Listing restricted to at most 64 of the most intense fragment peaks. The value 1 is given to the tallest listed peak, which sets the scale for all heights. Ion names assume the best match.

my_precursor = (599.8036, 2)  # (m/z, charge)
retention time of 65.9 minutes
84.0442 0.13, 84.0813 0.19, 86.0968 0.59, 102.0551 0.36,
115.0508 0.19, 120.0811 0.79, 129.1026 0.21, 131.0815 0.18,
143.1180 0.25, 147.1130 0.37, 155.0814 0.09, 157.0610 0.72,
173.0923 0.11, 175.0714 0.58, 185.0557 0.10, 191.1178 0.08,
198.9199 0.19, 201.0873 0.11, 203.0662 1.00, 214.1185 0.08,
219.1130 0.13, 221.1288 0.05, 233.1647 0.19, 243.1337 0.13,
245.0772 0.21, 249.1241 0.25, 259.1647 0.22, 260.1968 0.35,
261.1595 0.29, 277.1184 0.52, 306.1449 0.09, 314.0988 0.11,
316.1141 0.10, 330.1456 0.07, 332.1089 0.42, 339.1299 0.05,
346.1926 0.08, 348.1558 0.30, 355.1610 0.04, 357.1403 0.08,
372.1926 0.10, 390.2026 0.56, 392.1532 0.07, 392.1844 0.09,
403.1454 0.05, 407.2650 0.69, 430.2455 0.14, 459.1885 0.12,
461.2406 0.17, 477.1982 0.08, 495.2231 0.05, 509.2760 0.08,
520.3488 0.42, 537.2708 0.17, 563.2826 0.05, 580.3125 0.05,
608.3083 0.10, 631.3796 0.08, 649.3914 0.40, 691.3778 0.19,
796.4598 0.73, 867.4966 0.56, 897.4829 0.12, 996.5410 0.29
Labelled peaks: imm. E-H2O = 84.0442; imm. K-NH3 = 84.0813; imm. L/I = 86.0968; imm. E = 102.0551; imm. F = 120.0811; y1-H2O = 129.1026; y1 = 147.1130; int(EA-CO) = 173.0923; a2 = 175.0714; b2-H2O = 185.0557; int(AF-CO) = 191.1178; int(EA) = 201.0873; b2 = 203.0662; int(AF) = 219.1130; int(IF-CO) = 233.1647; int(EI) = 243.1337; int(DE) = 245.0772; int(FE-CO) = 249.1241; y2 = 260.1968; int(IF) = 261.1595; int(FE) = 277.1184; b3-H2O = 314.0988; int(DEA) = 316.1141; int(EAF-H2O) = 330.1456; b3 = 332.1089; int(EAF) = 348.1558; int(FEI-H2O) = 372.1926; int(FEI) = 390.2026; b4 = 403.1454; y3 = 407.2650; int(AFEI) = 461.2406; int(EAFE) = 477.1982; y4 = 520.3488; int(FEIF) = 537.2708; y5-H2O = 631.3796; y5 = 649.3914; y6 = 796.4598; y7 = 867.4966; y8 = 996.5410
Possible sequences: {"SDEAFEIFLK": "firm, 99%"}
Mods: none
Precursor error: +0.7 ppm
Matched intensity: 78%
Measured neutral mass: 1197.593 Da
Stretches of unproven order: S1-D2

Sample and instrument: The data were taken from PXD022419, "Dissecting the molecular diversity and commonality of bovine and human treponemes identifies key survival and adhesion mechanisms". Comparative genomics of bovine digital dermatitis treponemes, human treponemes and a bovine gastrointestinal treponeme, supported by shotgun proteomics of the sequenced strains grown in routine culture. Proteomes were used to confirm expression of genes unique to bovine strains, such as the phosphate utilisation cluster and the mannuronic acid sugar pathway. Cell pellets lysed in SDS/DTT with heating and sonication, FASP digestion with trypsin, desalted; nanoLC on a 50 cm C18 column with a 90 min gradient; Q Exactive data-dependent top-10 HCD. The sample: organism: Treponema phagedenis; material: cell pellet. The protein sample was treated with trypsin for digestion. Acquisition instrument: Q Exactive.